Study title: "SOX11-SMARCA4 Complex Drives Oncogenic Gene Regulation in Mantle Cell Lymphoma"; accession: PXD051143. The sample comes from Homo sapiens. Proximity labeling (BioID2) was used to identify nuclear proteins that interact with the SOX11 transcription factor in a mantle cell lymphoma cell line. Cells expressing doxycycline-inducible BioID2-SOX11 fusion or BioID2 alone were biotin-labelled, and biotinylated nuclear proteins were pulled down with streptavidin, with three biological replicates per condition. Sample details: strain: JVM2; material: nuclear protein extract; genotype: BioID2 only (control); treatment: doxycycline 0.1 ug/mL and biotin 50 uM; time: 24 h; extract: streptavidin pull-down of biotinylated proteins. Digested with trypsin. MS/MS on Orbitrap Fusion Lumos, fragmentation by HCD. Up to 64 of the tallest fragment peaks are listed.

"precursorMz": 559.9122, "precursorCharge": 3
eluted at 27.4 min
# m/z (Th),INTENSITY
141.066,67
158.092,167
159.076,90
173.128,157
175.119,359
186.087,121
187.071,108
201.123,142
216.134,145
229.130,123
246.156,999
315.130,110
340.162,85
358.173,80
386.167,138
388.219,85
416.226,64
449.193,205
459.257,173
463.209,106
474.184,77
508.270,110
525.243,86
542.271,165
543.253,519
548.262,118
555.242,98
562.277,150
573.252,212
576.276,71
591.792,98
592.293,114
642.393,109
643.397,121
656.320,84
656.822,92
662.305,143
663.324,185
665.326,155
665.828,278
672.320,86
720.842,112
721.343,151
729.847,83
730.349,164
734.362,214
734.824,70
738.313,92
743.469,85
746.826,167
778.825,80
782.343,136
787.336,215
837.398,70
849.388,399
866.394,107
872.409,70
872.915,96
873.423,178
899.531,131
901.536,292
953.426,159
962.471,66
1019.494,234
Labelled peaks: no ion series assigned
Rank 1: no peptide assigned
Neutral mass: 1676.715 Da